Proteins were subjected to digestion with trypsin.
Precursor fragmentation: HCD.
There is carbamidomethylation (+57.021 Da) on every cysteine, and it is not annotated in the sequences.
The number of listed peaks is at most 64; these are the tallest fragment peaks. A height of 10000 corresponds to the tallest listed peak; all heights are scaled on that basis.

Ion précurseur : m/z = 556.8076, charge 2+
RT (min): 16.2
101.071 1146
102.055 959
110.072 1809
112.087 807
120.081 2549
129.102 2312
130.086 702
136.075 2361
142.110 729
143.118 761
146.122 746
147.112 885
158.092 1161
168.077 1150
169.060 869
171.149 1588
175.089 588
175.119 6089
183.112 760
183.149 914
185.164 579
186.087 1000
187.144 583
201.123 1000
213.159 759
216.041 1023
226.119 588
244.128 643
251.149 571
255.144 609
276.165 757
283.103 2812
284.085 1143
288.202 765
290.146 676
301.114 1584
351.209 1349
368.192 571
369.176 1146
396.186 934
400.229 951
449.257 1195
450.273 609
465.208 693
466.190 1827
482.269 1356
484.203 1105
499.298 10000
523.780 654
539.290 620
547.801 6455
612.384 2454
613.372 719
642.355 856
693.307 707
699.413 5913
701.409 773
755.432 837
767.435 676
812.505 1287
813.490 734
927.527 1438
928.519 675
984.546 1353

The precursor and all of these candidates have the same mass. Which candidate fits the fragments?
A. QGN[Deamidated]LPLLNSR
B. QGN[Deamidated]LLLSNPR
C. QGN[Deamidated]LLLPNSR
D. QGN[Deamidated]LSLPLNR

Chosen: D (QGN[Deamidated]LSLPLNR). Matched b and y ions per candidate: 7 for A, 7 for B, 7 for C and 9 for D.

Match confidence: high
Matched peaks: 499.298 [y4] | 547.801 [p-H2O(2+)] | 175.119 [y1] | 699.413 [y6] | 283.103 [b3-H2O] | 612.384 [y5] | 301.114 [b3] | 927.527 [y8] | 482.269 [y4-NH3] | 984.546 [y9] | 812.505 [y7] | 158.092 [a2] | 168.077 [b2-H2O] | 101.071 [a1] | 284.085 [b3-NH3] | 484.203 [b5-NH3] | 186.087 [b2] | 201.123 [internal LS] | 396.186 [b4-H2O] | 169.060 [b2-NH3] | 112.087 [R-NH3 immonium] | 183.112 [internal LS-H2O]